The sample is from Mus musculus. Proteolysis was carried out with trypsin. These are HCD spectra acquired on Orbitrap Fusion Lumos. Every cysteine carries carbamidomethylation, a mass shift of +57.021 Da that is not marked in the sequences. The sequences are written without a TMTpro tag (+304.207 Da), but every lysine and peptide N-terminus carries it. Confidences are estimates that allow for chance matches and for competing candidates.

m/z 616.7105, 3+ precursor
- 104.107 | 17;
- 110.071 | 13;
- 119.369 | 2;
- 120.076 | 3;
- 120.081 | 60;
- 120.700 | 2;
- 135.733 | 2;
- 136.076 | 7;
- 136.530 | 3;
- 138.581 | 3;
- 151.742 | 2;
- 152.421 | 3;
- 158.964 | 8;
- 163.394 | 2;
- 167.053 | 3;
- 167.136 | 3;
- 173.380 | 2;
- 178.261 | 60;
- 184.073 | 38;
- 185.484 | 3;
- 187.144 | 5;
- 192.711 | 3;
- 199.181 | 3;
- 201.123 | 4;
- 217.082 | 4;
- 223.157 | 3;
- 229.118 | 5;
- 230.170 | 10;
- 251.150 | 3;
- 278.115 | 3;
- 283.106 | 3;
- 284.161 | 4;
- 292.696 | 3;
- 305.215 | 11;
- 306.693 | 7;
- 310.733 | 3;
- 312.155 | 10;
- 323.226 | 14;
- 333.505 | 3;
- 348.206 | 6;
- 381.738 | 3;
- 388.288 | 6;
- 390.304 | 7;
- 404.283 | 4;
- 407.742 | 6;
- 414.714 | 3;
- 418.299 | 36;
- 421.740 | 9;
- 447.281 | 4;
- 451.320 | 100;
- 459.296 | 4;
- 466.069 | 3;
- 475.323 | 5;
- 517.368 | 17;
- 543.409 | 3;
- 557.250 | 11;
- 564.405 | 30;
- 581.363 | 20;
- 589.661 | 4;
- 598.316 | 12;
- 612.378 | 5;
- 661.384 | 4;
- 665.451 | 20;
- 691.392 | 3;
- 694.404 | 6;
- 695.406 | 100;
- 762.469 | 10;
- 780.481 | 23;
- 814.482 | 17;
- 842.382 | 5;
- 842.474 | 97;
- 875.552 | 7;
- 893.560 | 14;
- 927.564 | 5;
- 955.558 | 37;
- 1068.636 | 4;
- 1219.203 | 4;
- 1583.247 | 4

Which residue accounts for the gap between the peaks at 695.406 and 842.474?
The peaks are 147.068 apart, matching phenylalanine (F) with residue mass 147.068.

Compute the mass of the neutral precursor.
Mass (neutral) 1847.110 Da, computed as (m/z − 1.00728) × 3.

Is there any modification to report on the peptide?
No, none to report.

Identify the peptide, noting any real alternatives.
{"IYNFLLDTLK": "99%"}

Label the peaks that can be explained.
695.406: b3+
451.320: y1+
842.474: b4+
120.081: F immonium
955.558: b5+
418.299: b1+
564.405: y2+
780.481: y4+
581.363: b2+
665.451: y3+
814.482: a4+
893.560: y5+
305.215: cleaved tag
762.469: y4-H2O+
875.552: y5-H2O+
390.304: a1+
136.076: Y immonium
229.118: LD internal
927.564: a5+
201.123: LD-CO internal
1068.636: b6+
447.281: y5++
217.082: DT internal
278.115: YN internal
381.738: y4-H2O++

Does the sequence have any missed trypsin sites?
No site was missed.

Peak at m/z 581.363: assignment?
Peak at m/z 581.363, assigned b2+: the first 2 residues (IY), charge 1+.

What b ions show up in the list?
b1, b2, b3, b4, b5 and b6.